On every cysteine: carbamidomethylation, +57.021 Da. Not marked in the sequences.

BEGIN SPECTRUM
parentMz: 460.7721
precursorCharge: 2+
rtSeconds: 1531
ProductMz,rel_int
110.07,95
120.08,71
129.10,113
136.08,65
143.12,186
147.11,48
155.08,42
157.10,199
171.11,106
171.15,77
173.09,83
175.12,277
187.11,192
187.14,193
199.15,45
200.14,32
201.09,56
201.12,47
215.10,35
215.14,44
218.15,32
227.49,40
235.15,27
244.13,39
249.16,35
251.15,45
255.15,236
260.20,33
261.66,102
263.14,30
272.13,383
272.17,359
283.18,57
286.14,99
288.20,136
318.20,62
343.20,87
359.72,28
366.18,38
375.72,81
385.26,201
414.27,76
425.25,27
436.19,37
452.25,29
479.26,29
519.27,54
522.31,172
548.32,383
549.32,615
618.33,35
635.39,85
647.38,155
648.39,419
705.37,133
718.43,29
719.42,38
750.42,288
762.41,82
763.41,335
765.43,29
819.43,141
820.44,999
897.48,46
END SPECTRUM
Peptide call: AVDLHLPR
Match probability: 0.99
Mods: none
Chemical formula: C41H69N13O11
Intensity explained: 29%
Bonds covered: 7 of 7
Neutral mass: 919.530 Da
Residues whose order the peaks leave open: none
Fragment ions: 272.17 [y2+]; 750.42 [y6+]; 175.12 [y1+]; 255.15 [y2-NH3+]; 385.26 [y3+]; 143.12 [a2+]; 522.31 [y4+]; 171.11 [b2+]; 261.66 [y4++]; 286.14 [b3+]; 110.07 [immonium H]; 635.39 [y5+]; 375.72 [y6++]; 318.20 [y5++]; 366.18 [internal DLH]; 479.26 [internal DLHL]; 452.25 [precursor-NH3++]; 425.25 [y7++]

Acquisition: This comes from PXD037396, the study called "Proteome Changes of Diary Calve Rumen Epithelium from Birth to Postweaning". The sample was obtained from Bos taurus. Experimental condition: strain: Holstein; material: rumen epithelium. Enzymatic digestion was performed using trypsin. Data were collected with HCD fragmentation on Q Exactive HF.